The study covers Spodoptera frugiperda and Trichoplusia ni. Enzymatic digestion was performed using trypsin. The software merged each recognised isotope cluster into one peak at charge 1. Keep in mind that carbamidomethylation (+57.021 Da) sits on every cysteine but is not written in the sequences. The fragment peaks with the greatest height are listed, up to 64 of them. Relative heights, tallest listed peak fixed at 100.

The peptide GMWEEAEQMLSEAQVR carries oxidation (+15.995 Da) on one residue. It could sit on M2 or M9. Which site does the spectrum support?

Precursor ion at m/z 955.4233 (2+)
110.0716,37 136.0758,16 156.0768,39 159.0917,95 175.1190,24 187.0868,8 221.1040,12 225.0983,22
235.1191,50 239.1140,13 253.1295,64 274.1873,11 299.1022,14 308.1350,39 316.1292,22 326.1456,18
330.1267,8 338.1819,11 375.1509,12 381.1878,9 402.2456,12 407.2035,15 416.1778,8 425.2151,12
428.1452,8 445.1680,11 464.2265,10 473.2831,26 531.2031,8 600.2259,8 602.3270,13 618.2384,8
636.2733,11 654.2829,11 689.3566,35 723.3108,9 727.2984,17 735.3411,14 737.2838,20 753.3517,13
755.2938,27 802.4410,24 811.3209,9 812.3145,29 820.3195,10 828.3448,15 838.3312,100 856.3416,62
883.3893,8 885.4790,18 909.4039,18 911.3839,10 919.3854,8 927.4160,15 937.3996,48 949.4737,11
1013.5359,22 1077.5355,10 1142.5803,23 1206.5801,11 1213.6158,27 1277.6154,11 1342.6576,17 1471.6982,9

Localization to M9 is in line with b3 at 375.1509, y10 at 1206.5801 and y11 at 1277.6154; localization to M2 is not. M9 is the modified position, so the peptide reads GMWEEAEQM(ox)LSEAQVR.

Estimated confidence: 99%
What each peak is:
- 159.09: imm(W)
- 175.12: y1
- 274.19: y2
- 330.13: internal EEA
- 375.15: b3
- 402.25: y3
- 416.18: internal SEAQ
- 473.28: y4
- 602.33: y5
- 689.36: y6
- 802.44: y7
- 885.48: y8-CH4SO
- 949.47: y8
- 1013.54: y9-CH4SO
- 1077.54: y9
- 1142.58: y10-CH4SO
- 1206.58: y10
- 1213.62: y11-CH4SO
- 1277.62: y11
- 1342.66: y12-CH4SO
- 1471.70: y13-CH4SO